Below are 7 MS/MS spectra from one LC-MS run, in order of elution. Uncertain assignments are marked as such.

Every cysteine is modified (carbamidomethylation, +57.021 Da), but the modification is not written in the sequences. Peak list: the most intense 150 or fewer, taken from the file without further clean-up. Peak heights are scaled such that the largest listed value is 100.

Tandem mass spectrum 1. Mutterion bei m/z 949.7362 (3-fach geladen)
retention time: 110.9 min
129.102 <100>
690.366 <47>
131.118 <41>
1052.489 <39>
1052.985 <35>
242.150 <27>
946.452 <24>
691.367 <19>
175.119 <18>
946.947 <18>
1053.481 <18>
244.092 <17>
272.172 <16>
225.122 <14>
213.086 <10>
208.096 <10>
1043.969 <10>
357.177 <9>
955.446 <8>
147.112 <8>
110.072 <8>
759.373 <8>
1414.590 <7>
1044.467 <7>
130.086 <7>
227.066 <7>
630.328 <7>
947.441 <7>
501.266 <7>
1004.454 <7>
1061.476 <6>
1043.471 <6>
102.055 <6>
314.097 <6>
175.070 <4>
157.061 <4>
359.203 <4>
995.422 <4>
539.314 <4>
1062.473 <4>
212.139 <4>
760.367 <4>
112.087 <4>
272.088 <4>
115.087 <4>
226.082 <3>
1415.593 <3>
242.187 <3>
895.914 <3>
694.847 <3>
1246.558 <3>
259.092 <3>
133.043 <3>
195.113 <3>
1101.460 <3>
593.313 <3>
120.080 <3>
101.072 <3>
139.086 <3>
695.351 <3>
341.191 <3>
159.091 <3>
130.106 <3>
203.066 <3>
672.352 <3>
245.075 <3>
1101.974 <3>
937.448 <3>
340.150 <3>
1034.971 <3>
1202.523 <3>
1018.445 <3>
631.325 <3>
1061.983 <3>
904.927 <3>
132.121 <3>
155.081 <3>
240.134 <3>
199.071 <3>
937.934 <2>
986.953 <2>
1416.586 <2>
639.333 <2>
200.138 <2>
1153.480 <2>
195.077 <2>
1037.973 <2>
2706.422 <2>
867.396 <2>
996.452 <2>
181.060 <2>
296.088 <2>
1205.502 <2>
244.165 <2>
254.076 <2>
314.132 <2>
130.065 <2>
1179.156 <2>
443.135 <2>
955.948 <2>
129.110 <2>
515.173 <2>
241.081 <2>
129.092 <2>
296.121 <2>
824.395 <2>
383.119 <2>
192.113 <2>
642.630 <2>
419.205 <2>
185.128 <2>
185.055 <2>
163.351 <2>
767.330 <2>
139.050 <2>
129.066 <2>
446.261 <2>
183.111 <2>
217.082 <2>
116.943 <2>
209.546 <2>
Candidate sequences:
1) LQDSSDPDTGSEEEGSSRLS(ph)PPHSPR [65%]
2) LQDSSDPDTGSEEEGS(ph)SRLSPPHSPR [15%]
3) LQDSSDPDTGSEEEGSS(ph)RLSPPHSPR [10%]
The peaks do not settle the modification site.
Protein match: Rho guanine nucleotide exchange factor 2 (ARHGEF2, Q92974) | Taxon: Homo sapiens
Peak assignments (first sequence):
  690.366 y(6)+
  1052.489 y(20)-H3PO4++
  1052.985 y(20)-H3PO4++ iso1
  242.150 b(2)+
  946.452 y(18)-H3PO4++
  691.367 y(6)+ iso1
  175.119 y(1)+
  946.947 y(18)-H3PO4++ iso1
  1053.481 y(20)-H3PO4++ iso2
  272.172 y(2)+
  225.122 b(2)-NH3+
  357.177 b(3)+
  110.072 imm H
  759.373 y(14)-H3PO4++
  630.328 y(12)-H3PO4++
  947.441 y(18)-H3PO4++ iso2
  102.055 imm E
  359.203 y(3)+
  112.087 imm R-NH3
  895.914 y(17)-H3PO4++
  694.847 y(13)-H3PO4++
  593.313 y(5)+
  101.072 imm Q
  695.351 y(13)-H3PO4++ iso1
  341.191 y(3)-H2O+
  672.352 y(6)-H2O+
  340.150 b(3)-NH3+
  314.132 PDT internal
  419.205 PPHS internal

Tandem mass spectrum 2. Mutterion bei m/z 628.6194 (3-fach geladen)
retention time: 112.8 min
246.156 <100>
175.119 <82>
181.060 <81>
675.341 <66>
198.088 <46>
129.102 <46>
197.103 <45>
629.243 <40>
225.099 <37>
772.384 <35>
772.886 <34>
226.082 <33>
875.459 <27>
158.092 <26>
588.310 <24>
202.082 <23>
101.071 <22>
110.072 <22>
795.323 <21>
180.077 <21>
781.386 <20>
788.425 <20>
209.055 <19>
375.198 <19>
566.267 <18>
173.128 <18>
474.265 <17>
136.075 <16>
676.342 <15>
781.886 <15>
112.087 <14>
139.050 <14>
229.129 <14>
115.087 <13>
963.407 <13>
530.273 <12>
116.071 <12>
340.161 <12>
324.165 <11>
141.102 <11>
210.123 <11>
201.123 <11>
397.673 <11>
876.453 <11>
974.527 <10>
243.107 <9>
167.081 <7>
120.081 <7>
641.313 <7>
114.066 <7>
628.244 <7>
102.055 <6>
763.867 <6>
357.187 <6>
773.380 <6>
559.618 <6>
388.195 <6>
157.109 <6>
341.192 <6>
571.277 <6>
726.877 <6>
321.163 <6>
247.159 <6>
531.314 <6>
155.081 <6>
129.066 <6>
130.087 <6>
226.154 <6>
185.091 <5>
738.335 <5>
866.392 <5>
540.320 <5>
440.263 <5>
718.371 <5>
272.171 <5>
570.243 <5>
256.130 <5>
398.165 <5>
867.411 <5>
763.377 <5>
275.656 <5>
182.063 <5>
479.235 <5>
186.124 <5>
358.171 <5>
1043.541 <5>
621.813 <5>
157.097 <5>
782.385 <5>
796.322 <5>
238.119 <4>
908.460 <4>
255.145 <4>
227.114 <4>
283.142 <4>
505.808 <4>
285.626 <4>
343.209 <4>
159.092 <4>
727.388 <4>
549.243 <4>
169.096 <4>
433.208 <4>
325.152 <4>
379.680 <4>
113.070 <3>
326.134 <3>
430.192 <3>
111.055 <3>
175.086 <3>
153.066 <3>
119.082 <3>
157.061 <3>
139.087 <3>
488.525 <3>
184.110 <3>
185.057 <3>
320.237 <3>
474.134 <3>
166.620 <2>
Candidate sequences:
1) QNPSRCS(ph)VSLSNVEAR [95%]
Precursor mass error: +0.4 ppm | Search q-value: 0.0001 | Protein match: Cytosolic phospholipase A2 (PLA2G4A, P47712) | Taxon: Homo sapiens
Peak assignments:
  246.156 y(2)+
  175.119 y(1)+
  675.341 y(6)+
  225.099 b(2)-H2O+
  772.384 y(14)-H3PO4++
  772.886 y(14)-H3PO4++ iso1
  226.082 b(2)-NH3+
  875.459 y(8)+
  158.092 y(1)-NH3+
  588.310 y(5)+
  202.082 SN internal
  101.071 a(1)+
  788.425 y(7)+
  375.198 y(3)+
  566.267 b(5)-NH3+
  173.128 SL-CO internal
  474.265 y(4)+
  676.342 y(6)+ iso1
  112.087 imm R-NH3
  229.129 y(2)-NH3+
  340.161 b(3)+
  201.123 SL internal
  974.527 y(9)+
  243.107 b(2)+
  167.081 PS-H2O internal
  102.055 imm E
  357.187 y(3)-H2O+
  157.109 y(1)-H2O+
  341.192 PSR internal
  571.277 y(5)-NH3+
  247.159 y(2)+ iso1
  185.091 PS internal
  358.171 y(3)-NH3+
  1043.541 y(10)-H3PO4+
  157.097 PS-CO internal
  283.142 b(5)-H2O++
  430.192 SNVE internal

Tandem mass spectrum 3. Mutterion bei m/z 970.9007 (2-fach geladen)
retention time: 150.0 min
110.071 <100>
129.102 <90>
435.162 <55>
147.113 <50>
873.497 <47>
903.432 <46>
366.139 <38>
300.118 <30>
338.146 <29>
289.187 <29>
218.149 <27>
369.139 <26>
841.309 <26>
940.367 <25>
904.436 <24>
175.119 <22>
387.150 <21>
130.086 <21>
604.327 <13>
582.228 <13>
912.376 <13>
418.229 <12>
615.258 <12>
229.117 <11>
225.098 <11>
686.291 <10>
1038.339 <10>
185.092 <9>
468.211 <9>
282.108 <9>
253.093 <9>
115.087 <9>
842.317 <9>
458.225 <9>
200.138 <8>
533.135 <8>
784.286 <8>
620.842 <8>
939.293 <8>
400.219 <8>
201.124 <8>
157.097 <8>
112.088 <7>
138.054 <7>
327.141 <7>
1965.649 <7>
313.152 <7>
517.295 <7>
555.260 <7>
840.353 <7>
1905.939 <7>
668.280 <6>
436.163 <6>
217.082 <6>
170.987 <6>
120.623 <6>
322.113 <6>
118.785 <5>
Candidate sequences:
1) (ac)-ADHS(ph)FSDGVPSDSVEAAK [95%]
Precursor mass error: +1.6 ppm | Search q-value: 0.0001 | Protein match: Nucleosome assembly protein 1-like 4 (NAP1L4, Q99733) | Taxon: Homo sapiens
Peak assignments:
  110.071 imm H
  129.102 y(1)-H2O+
  435.162 b(4)-H3PO4+
  147.113 y(1)+
  903.432 y(9)+
  366.139 b(3)+
  300.118 PSD internal
  338.146 a(3)+
  289.187 y(3)+
  218.149 y(2)+
  841.309 b(8)-H3PO4+
  940.367 b(9)-H3PO4+
  904.436 y(9)+ iso1
  387.150 PSDS internal
  130.086 y(1)-NH3+
  604.327 y(6)+
  582.228 b(5)-H3PO4+
  418.229 y(4)+
  615.258 PSDSVE internal
  229.117 VE internal
  225.098 DH-CO internal
  1038.339 b(9)+
  185.092 PS internal
  282.108 PSD-H2O internal
  253.093 DH internal
  842.317 b(8)-H3PO4+ iso1
  200.138 y(2)-H2O+
  533.135 b(4)+
  784.286 b(7)-H3PO4+
  939.293 b(8)+
  400.219 y(4)-H2O+
  201.124 y(2)-NH3+
  157.097 GV internal
  517.295 y(5)+
  436.163 b(4)-H3PO4+ iso1

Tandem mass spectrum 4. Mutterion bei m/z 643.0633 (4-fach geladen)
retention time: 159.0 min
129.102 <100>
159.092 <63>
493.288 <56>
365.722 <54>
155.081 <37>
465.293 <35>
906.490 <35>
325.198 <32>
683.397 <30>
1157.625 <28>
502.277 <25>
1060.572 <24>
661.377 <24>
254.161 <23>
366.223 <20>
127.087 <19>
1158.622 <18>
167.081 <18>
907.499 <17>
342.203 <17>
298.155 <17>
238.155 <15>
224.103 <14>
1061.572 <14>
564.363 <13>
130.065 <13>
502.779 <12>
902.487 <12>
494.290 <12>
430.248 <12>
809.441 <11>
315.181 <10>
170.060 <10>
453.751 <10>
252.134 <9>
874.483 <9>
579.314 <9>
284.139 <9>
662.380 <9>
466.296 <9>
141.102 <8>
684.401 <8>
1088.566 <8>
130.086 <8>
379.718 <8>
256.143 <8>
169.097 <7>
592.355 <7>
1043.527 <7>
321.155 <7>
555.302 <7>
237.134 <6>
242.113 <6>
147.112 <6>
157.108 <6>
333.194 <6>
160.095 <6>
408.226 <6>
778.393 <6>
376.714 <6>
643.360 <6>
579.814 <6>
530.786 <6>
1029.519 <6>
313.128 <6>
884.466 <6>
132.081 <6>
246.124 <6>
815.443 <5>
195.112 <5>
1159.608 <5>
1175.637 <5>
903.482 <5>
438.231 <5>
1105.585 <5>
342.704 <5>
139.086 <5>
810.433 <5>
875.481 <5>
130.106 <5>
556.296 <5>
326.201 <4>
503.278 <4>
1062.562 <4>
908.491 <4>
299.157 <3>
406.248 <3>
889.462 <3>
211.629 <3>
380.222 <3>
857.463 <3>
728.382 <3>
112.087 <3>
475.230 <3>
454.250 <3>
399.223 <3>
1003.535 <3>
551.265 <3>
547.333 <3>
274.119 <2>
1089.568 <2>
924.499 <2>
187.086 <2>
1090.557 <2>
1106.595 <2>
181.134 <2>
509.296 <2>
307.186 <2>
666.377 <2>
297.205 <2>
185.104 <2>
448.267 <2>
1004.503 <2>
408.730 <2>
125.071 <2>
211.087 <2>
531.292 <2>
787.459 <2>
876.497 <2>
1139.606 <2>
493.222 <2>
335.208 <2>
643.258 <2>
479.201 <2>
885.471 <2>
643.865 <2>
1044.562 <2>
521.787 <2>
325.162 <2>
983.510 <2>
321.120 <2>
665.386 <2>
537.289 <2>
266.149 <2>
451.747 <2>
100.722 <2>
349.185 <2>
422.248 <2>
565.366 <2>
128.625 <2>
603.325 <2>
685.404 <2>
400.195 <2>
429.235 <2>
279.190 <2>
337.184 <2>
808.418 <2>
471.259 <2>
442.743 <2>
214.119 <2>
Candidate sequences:
1) RPAPAVS(ph)PGSWKPGPPGS(ph)PRPWK [98%]
Precursor mass error: +1.9 ppm | Protein match: Chromosome alignment-maintaining phosphoprotein 1 (CHAMP1, Q96JM3) | Taxon: Homo sapiens
Peak assignments:
  129.102 y(1)-H2O+
  159.092 imm W
  493.288 b(5)+
  155.081 PG internal
  465.293 a(5)+
  906.490 y(8)-H3PO4+
  325.198 b(3)+
  683.397 y(5)+
  1157.625 y(11)-H3PO4+
  502.277 y(9)-H3PO4++
  1060.572 y(10)-H3PO4+
  661.377 b(7)-H3PO4+
  254.161 b(2)+
  127.087 PG-CO internal
  1158.622 y(11)-H3PO4+ iso1
  907.499 y(8)-H3PO4+ iso1
  342.203 y(5)++
  224.103 PGS-H2O internal
  1061.572 y(10)-H3PO4+ iso1
  564.363 a(6)+
  502.779 y(9)-H3PO4++ iso1
  902.487 b(10)-H3PO4+
  494.290 b(5)+ iso1
  430.248 y(3)+
  809.441 y(7)-H3PO4+
  315.181 y(2)-H2O+
  453.751 y(8)-H3PO4++
  252.134 PGP internal
  579.314 y(11)-H3PO4++
  284.139 y(6)+++
  662.380 b(7)-H3PO4+ iso1
  466.296 a(5)+ iso1
  141.102 PA-CO internal
  684.401 y(5)+ iso1
  1088.566 b(11)-H3PO4+
  130.086 y(1)-NH3+
  379.718 b(8)-H3PO4++
  169.097 PA internal
  592.355 b(6)+
  237.134 b(2)-NH3+
  242.113 PGS internal
  147.112 y(1)+
  333.194 y(2)+
  160.095 imm W iso1
  408.226 b(9)-H3PO4++
  376.714 y(6)-H3PO4++
  579.814 y(11)-H3PO4++ iso1
  530.786 y(10)-H3PO4++
  246.124 SW-CO internal
  195.112 PP internal
  342.704 y(5)++ iso1
  130.106 y(1)-H2O+ iso1
  326.201 b(3)+ iso1
  503.278 y(9)-H3PO4++ iso2
  211.629 b(4)++
  380.222 b(8)-H3PO4++ iso1
  112.087 imm R-NH3
  454.250 y(8)-H3PO4++ iso1
  551.265 y(9)++
  274.119 SW internal
  1089.568 b(11)-H3PO4+ iso1
  307.186 b(3)-H2O+
  666.377 y(5)-NH3+
  297.205 a(3)+
  408.730 b(9)-H3PO4++ iso1
  531.292 y(10)-H3PO4++ iso1
  537.289 PRPW internal
  266.149 PAP internal
  451.747 b(10)-H3PO4++
  349.185 PGPP internal
  422.248 b(4)+
  565.366 a(6)+ iso1
  685.404 y(5)+ iso2
  337.184 PAPA internal

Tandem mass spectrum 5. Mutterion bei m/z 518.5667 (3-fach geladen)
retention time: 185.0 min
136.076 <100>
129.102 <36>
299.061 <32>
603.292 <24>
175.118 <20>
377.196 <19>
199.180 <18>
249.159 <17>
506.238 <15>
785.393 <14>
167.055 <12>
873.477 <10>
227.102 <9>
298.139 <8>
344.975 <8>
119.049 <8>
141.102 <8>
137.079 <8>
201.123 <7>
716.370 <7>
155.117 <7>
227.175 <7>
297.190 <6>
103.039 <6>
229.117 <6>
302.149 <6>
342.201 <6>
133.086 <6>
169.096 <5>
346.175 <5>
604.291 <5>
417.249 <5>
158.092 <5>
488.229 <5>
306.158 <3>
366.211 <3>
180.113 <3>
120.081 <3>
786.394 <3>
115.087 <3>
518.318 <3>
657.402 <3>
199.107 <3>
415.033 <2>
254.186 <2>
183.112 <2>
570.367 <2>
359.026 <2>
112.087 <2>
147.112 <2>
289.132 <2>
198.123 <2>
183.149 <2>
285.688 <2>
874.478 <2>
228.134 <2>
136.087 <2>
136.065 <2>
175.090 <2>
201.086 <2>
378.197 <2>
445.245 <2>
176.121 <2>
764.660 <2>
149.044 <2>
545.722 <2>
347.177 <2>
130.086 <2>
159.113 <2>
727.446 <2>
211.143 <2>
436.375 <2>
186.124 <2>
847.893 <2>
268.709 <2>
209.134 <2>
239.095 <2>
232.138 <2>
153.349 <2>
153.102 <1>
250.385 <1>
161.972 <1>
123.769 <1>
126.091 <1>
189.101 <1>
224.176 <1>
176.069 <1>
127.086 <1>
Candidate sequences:
1) YLS(ph)VKS(ph)LPEAMR [99%]
Precursor mass error: +1.3 ppm | Protein match: Microtubule organization protein AKNA (AKNA, Q7Z591) | Taxon: Homo sapiens
Peak assignments:
  136.076 imm Y
  603.292 y(5)+
  175.118 y(1)+
  377.196 y(3)+
  249.159 a(2)+
  506.238 y(4)+
  785.393 y(7)-H3PO4+
  227.102 PE internal
  298.139 PEA internal
  137.079 imm Y iso1
  716.370 y(6)+
  302.149 y(5)++
  346.175 b(3)-H3PO4+
  604.291 y(5)+ iso1
  158.092 y(1)-NH3+
  488.229 y(4)-H2O+
  306.158 y(2)+
  786.394 y(7)-H3PO4+ iso1
  199.107 PE-CO internal
  112.087 imm R-NH3
  289.132 y(2)-NH3+
  183.149 LP-CO internal
  201.086 EA internal
  378.197 y(3)+ iso1
  445.245 b(4)-H3PO4+
  176.121 y(1)+ iso1
  347.177 b(3)-H3PO4+ iso1
  211.143 LP internal
  189.101 y(3)++

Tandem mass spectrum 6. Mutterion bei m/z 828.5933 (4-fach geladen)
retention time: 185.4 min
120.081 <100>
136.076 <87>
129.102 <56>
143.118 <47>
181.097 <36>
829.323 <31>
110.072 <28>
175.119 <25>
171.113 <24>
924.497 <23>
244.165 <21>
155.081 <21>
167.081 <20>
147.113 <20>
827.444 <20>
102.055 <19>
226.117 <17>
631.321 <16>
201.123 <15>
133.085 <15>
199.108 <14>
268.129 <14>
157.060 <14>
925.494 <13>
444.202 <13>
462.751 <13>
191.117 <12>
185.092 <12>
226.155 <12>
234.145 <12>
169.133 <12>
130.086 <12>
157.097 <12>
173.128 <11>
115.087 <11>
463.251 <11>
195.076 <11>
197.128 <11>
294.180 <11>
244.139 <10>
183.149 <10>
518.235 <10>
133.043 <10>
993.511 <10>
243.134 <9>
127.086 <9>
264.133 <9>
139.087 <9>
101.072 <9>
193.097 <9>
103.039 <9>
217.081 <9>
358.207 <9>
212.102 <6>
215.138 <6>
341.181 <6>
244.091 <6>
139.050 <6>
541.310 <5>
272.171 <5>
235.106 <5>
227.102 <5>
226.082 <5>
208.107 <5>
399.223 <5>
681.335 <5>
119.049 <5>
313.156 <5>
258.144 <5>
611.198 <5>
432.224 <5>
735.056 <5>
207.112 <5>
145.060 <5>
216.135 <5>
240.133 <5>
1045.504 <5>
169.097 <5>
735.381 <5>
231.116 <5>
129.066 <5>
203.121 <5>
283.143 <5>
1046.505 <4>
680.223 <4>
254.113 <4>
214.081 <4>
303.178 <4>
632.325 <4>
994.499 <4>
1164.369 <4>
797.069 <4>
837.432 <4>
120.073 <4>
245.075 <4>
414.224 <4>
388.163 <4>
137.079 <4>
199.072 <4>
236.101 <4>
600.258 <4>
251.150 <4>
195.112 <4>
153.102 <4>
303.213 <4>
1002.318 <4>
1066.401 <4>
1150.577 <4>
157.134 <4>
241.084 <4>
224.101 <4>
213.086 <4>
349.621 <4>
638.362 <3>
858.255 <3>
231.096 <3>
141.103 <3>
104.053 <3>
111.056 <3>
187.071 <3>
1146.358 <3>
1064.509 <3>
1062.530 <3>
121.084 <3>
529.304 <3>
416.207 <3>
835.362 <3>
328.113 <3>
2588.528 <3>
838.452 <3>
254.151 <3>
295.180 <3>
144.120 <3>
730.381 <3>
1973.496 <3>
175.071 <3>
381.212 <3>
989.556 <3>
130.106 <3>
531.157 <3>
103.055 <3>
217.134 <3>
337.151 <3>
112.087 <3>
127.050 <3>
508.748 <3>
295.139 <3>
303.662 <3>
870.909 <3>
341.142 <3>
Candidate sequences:
1) RSS(ph)MSSCGSSGYFSSS(ph)PTLSSSPPVLCNPK [20%]
2) RSS(ph)MSSCGSSGYFSSSPTLSSS(ph)PPVLCNPK [10%]
3) RSS(ph)MSSCGSSGYFSSSPTLS(ph)SSPPVLCNPK [5%]
4) RSS(ph)MSSCGSSGYFS(ph)SSPTLSSSPPVLCNPK [5%]
The peaks do not settle the modification site.
Peak assignments (first sequence):
  120.081 imm F
  136.076 imm Y
  129.102 y(1)-H2O+
  924.497 y(8)+
  244.165 y(2)+
  147.113 y(1)+
  631.321 y(5)+
  925.494 y(8)+ iso1
  444.202 b(4)-H3PO4+
  462.751 y(8)++
  226.155 y(2)-H2O+
  130.086 y(1)-NH3+
  463.251 y(8)++ iso1
  294.180 PPV internal
  244.139 b(2)+
  518.235 y(4)+
  133.043 imm C(cam)
  993.511 y(9)-H2O+
  358.207 y(3)+
  341.181 y(3)-NH3+
  399.223 PTLS internal
  681.335 PPVLCN internal
  611.198 b(5)-H2O+
  632.325 y(5)+ iso1
  994.499 y(9)-NH3+
  1164.369 b(11)+
  414.224 y(7)++
  388.163 LCN internal
  137.079 imm Y iso1
  1002.318 b(9)-H2O+
  1066.401 b(11)-H3PO4+
  349.621 b(6)-H2O++
  858.255 b(7)-H2O+
  104.053 imm M
  1146.358 b(11)-H2O+
  121.084 imm F iso1
  295.180 PPV internal iso1
  381.212 SPPV internal
  130.106 y(1)-H2O+ iso1
  112.087 imm R-NH3

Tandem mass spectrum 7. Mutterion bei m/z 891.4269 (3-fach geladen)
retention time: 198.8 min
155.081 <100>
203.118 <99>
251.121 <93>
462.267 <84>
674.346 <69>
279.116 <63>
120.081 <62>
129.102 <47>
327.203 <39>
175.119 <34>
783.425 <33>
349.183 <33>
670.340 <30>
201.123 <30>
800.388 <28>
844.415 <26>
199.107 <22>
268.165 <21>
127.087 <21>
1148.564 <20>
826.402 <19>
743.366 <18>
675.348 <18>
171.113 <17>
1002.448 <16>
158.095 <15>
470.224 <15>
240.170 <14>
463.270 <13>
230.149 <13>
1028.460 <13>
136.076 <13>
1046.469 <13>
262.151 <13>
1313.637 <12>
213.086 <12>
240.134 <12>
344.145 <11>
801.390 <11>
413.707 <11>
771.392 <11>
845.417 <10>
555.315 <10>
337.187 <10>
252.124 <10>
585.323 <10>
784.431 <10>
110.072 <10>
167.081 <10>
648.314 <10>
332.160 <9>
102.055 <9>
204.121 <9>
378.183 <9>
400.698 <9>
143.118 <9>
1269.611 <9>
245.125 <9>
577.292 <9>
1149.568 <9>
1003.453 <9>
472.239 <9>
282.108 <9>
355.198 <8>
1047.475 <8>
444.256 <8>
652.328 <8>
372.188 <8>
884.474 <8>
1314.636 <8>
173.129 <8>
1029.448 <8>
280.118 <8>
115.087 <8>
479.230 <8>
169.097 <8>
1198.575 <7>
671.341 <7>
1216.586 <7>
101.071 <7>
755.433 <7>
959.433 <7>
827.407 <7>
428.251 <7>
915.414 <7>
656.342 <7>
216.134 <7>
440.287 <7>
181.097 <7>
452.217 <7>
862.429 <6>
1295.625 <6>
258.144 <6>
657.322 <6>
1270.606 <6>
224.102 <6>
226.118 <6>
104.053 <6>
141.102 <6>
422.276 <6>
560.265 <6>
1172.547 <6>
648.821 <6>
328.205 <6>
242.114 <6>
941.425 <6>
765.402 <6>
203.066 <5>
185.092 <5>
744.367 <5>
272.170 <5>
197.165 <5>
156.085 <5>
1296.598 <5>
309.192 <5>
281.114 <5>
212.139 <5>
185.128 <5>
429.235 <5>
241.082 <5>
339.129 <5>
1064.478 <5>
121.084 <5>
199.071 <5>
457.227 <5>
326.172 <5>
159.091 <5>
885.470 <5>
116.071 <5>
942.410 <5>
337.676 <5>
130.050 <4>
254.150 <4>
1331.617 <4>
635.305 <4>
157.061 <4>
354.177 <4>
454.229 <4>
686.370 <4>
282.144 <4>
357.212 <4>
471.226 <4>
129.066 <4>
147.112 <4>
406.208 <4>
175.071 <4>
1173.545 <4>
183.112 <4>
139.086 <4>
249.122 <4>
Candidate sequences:
1) FMVTPTKIDDIPGLSDTS(ph)PDLSSR [98%]
Precursor mass error: +5.1 ppm | Protein match: Solute carrier family 12 member 6 (SLC12A6, Q9UHW9) | Taxon: Homo sapiens
Peak assignments:
  251.121 a(2)+
  462.267 y(4)+
  674.346 y(6)+
  279.116 b(2)+
  120.081 imm F
  327.203 PTK internal
  175.119 y(1)+
  349.183 y(3)+
  670.340 PTKIDD internal
  844.415 y(8)-H3PO4+
  268.165 IPG internal
  1148.564 b(10)+
  743.366 y(7)-H3PO4+
  675.348 y(6)+ iso1
  470.224 PGLSD internal
  463.270 y(4)+ iso1
  1046.469 y(10)-H3PO4+
  262.151 y(2)+
  1313.637 y(13)-H3PO4+
  240.134 GLS-H2O internal
  344.145 IDD internal
  845.417 y(8)-H3PO4+ iso1
  555.315 PTKID internal
  252.124 a(2)+ iso1
  378.183 b(3)+
  245.125 y(2)-NH3+
  577.292 y(5)+
  1149.568 b(10)+ iso1
  472.239 KIDD internal
  355.198 PGLS internal
  1047.475 y(10)-H3PO4+ iso1
  444.256 y(4)-H2O+
  372.188 y(7)-H3PO4++
  1314.636 y(13)-H3PO4+ iso1
  280.118 b(2)+ iso1
  479.230 b(4)+
  671.341 PTKIDD internal iso1
  1216.586 y(12)-H3PO4+
  959.433 y(9)-H3PO4+
  428.251 TPTK internal
  656.342 y(6)-H2O+
  440.287 PTKI internal
  258.144 GLS internal
  657.322 y(6)-NH3+
  104.053 imm M
  560.265 y(5)-NH3+
  328.205 PTK internal iso1
  744.367 y(7)-H3PO4+ iso1
  309.192 PTK-H2O internal
  121.084 imm F iso1
  457.227 IDDI internal
  326.172 DIP internal
  337.676 y(6)++
  357.212 KID internal
  471.226 PGLSD internal iso1

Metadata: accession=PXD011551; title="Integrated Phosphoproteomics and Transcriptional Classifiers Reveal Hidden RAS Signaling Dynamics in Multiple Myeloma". Derived from Homo sapiens. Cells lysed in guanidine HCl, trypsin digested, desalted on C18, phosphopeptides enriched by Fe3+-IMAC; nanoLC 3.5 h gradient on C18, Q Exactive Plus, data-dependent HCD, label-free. Conditions of this sample: health: multiple myeloma; strain: MM.1S; extract: phosphopeptide enrichment (Fe3+-IMAC). The proteins had been digested by trypsin. Instrument = Q Exactive Plus; fragmentation = HCD.